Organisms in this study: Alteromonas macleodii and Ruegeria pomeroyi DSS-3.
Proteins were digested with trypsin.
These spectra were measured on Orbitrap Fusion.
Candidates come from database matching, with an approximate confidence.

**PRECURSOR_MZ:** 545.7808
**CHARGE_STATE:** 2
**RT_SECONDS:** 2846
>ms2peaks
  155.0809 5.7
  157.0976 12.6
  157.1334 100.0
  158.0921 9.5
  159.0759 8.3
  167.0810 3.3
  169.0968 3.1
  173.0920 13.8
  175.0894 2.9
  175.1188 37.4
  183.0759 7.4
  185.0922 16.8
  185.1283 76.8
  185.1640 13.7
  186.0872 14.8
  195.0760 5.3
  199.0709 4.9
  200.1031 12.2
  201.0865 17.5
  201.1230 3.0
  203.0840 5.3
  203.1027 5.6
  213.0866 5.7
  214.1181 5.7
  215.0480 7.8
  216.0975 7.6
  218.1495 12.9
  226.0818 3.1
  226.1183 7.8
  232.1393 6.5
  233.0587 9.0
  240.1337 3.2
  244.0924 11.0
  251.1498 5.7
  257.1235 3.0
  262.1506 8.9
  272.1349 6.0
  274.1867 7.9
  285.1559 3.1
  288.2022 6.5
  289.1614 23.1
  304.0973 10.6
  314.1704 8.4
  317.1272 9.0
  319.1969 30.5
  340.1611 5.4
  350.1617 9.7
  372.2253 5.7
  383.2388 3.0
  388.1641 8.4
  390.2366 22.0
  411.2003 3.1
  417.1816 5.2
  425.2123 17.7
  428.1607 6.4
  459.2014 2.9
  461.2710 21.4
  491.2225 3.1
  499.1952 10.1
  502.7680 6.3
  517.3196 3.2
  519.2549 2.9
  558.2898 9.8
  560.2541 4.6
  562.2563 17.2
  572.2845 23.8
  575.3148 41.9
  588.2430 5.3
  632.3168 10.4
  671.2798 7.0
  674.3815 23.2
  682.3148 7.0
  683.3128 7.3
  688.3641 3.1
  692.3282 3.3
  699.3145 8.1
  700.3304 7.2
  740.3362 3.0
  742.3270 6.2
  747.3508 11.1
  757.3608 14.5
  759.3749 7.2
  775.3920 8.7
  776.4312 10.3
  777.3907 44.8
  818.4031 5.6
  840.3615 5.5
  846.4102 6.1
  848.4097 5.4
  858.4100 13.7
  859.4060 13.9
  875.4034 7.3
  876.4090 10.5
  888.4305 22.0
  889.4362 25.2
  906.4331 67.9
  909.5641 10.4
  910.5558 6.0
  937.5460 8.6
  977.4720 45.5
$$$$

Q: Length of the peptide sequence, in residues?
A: Number of residues: 11.

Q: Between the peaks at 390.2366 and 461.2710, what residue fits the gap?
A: The residue matching the gap of 71.0344 is alanine (A), residue mass 71.0371.

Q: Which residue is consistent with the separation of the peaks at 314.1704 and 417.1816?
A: Peak-to-peak difference 103.0112; matches cysteine (C), residue mass 103.0092.

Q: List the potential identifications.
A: LAECVNAATAK
Probability: 99%

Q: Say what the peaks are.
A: [(157.1334, "a2"), (185.1283, "b2"), (906.4331, "y9"), (977.4720, "y10"), (777.3907, "y8"), (575.3148, "y6"), (319.1969, "y3"), (674.3815, "y7"), (390.2366, "y4"), (888.4305, "y9-H2O"), (461.2710, "y5"), (201.0865, "internal AE"), (186.0872, "internal NA"), (173.0920, "internal AT"), (218.1495, "y2"), (304.0973, "internal AEC"), (558.2898, "y6-NH3"), (158.0921, "internal NA-CO"), (317.1272, "internal CVN"), (233.0587, "internal EC"), (314.1704, "b3"), (388.1641, "internal CVNA"), (215.0480, "internal EC-H2O"), (183.0759, "internal AE-H2O"), (683.3128, "b7-H2O"), (759.3749, "y8-H2O"), (214.1181, "internal VN"), (372.2253, "y4-H2O"), (155.0809, "internal AT-H2O"), (203.0840, "internal CV"), (417.1816, "b4"), (285.1559, "internal VNA"), (201.1230, "y2-NH3"), (257.1235, "internal NAA"), (175.0894, "internal CV-CO")]

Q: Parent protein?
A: D-lactate dehydrogenase (cytochrome) (SPO0634, Q5LVR6, Ruegeria pomeroyi), residues 357 to 367.

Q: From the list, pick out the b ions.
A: b2, b3 and b4.